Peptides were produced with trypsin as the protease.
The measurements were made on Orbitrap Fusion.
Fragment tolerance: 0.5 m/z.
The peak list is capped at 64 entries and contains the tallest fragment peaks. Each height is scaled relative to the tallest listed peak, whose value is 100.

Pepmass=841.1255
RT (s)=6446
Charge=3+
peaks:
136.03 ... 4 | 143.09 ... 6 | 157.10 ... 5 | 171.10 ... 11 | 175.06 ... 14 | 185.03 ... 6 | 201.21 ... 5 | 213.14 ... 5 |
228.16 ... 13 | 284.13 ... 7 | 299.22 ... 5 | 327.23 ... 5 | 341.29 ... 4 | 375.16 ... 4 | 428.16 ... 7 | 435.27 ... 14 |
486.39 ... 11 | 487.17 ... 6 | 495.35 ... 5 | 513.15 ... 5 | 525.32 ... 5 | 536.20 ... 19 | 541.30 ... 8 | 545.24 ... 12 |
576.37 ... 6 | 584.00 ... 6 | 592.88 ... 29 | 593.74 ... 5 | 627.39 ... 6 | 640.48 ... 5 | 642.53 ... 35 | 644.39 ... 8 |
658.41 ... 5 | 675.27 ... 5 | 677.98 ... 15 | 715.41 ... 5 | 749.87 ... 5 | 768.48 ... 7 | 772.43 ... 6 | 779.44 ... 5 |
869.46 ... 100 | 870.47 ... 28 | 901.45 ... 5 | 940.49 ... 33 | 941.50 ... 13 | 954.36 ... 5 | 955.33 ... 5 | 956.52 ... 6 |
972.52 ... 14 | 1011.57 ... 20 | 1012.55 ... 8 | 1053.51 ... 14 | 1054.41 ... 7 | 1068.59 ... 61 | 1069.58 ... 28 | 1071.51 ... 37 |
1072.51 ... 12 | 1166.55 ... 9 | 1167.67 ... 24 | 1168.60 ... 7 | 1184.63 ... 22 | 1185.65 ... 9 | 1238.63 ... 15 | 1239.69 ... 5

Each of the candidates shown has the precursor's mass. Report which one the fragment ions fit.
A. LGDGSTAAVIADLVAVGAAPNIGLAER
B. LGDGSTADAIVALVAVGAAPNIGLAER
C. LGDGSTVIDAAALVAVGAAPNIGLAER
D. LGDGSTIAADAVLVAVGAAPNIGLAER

D

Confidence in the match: 0.99
Peak labels: 175.06 (y1 +R); 375.16 (y3 +AE); 545.24 (y5 +GL); 658.41 (y6 +I); 772.43 (y7 +N); 869.46 (y8 +P); 435.27 (y8^2); 940.49 (y9 +A); 1011.57 (y10 +A); 1068.59 (y11 +G); 1167.67 (y12 +V); 1238.63 (y13 +A); 171.10 (b2 +LG); 644.39 (b7); 715.41 (b8 +A); 901.45 (b10 +AD); 972.52 (b11 +A); 1071.51 (b12 +V); 1184.63 (b13 +L); 592.88 (b13^2); 642.53 (b14^2 +V); 677.98 (b15^2 +A); 157.10 (y1-18); 513.15 (b6-18); 954.36 (b11-18); 1053.51 (b12-18); 1166.55 (b13-18); 143.09 (a2); 870.47 (y8 iso1); 941.50 (y9 iso1); 1012.55 (y10 iso1); 1054.41 (b12-18 iso1); 1069.58 (y11 iso1); 1072.51 (b12 iso1); 1168.60 (y12 iso1); 1185.65 (b13 iso1); 1239.69 (y13 iso1)